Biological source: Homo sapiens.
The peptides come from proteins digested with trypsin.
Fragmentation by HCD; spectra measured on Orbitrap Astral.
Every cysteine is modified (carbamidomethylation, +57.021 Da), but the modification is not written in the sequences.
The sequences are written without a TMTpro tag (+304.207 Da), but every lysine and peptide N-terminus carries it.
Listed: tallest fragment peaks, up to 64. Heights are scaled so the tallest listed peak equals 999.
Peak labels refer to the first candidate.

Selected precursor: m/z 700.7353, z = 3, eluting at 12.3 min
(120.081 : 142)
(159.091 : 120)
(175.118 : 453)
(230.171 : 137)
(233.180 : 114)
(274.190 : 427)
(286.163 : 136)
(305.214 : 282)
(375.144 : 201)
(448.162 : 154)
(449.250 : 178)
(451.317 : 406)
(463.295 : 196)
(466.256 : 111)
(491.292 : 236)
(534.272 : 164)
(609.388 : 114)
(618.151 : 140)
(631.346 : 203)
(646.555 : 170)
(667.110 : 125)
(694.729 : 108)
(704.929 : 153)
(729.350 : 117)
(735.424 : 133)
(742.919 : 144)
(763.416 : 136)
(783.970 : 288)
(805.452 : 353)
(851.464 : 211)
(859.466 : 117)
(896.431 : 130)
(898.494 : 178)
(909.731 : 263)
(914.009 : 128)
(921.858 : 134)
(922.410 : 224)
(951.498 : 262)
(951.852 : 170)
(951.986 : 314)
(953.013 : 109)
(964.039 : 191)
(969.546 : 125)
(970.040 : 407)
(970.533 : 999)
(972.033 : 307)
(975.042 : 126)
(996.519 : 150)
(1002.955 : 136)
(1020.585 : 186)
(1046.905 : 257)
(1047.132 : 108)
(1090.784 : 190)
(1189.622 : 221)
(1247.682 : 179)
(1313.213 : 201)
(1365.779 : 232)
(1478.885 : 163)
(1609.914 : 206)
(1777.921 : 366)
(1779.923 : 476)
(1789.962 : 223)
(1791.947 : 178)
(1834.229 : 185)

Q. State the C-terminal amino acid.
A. R, that is, arginine.

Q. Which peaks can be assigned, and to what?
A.
175.118 → y1
274.190 → y2
534.272 → y4
1365.779 → y9
1478.885 → y10
1609.914 → y11
805.452 → y11^2
491.292 → b1
735.424 → b3
1020.585 → b6
783.970 → b8^2
914.009 → b10^2
463.295 → a1
694.729 → p-H2O^3
159.091 → imm W
305.214 → intact tag

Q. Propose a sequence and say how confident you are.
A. WMLTLAKNMEVR
Probability correct: 0.99
Other candidates: none

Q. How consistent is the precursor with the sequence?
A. The calculated m/z is 700.7366, so the error is -1.9 ppm.

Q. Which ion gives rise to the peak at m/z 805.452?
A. m/z 805.452: y11^2, the last 11 residues (MLTLAKNMEVR), charge 2+.

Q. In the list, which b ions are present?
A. b1, b3, b6, b8 and b10.